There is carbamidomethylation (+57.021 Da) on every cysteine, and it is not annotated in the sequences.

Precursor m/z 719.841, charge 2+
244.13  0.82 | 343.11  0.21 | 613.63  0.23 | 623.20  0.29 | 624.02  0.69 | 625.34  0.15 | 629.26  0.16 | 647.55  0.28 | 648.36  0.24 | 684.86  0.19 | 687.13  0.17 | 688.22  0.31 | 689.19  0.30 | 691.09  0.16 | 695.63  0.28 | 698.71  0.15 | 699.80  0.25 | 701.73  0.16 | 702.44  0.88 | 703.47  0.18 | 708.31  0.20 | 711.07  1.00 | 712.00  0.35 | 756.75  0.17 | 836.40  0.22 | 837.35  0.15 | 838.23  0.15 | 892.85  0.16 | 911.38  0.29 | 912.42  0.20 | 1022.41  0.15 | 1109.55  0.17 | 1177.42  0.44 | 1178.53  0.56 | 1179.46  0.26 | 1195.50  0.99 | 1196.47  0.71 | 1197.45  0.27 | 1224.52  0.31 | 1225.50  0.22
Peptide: TIDSWM[+15.9949]NTMVPK, probability 90% / TIDSWMNTM[+15.9949]VPK, probability 5%
Calculated monoisotopic mass: 1437.6632 Da | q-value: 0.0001 | Species: Mus musculus
Matched peaks for the leading candidate:
  244.13 y2
  343.11 y3
  711.07 precursor-H2O++
  836.40 y7
  837.35 y7 isotope
  1022.41 y8
  1109.55 y9
  1177.42 b10-H2O
  1195.50 b10
  1196.47 b10 isotope
  1224.52 y10
  1225.50 y10 isotope

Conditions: Sampled organism(s): Mus musculus. Sample conditions: material: aortic arch; genotype: Ldlr knockout; medium: high-fat diet; time: 15 weeks of treatment; treatment: control antisense oligonucleotide (ASO-CT). The sample was digested using trypsin. MS instrument: Orbitrap Fusion Lumos | fragmentation: CID. Fragment masses are of low resolution, good to about 0.5 m/z.